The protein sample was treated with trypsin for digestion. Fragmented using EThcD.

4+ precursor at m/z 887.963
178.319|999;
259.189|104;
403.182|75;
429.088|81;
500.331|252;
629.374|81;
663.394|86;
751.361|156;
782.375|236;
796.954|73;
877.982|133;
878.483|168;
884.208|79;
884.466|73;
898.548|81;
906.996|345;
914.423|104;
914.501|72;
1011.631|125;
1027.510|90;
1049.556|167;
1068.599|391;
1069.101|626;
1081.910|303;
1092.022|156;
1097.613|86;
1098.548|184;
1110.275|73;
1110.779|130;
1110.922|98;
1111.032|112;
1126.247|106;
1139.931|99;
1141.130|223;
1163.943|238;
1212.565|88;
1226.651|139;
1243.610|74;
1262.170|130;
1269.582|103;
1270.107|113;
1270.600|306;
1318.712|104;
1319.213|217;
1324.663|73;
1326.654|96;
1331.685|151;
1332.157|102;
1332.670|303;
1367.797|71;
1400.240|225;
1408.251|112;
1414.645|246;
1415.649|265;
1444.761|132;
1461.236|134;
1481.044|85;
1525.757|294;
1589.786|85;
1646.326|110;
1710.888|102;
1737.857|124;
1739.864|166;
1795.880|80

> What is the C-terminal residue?
K, that is, lysine.

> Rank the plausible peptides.
DSSIPFSYIADGSGKPVGYSHDIQLAVVEQLKK (almost certain)

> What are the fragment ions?
259.189 = z2; 403.182 = b4; 500.331 = z4; 629.374 = z5; 751.361 = c7; 877.982 = z15^2; 878.483 = z15^2 13C; 898.548 = z8; 914.423 = c8; 914.501 = y16^2; 1011.631 = z9; 1027.510 = c9; 1049.556 = y29^3; 1068.599 = z19^2; 1069.101 = z19^2 13C; 1081.910 = z30^3; 1092.022 = c21^2; 1098.548 = c10; 1110.922 = z31^3; 1139.931 = z32^3; 1212.565 = c11-H; 1226.651 = z23^2; 1262.170 = z24^2; 1269.582 = c12-H; 1270.107 = c24^2; 1270.600 = c12; 1318.712 = z25^2; 1319.213 = z25^2 13C; 1326.654 = c25^2; 1367.797 = z12; 1400.240 = z26^2; 1408.251 = y26^2; 1414.645 = c14; 1415.649 = c14 13C; 1461.236 = c28^2; 1525.757 = c29^2; 1589.786 = c30^2; 1646.326 = c31^2; 1737.857 = c17-H; 1795.880 = c18

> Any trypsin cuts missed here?
1 missed, following K32.

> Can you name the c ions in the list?
c7, c8, c9, c10, c12, c14, c18, c21, c24, c25, c28, c29, c30 and c31.

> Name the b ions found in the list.
b4.

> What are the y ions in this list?
y16, y26 and y29.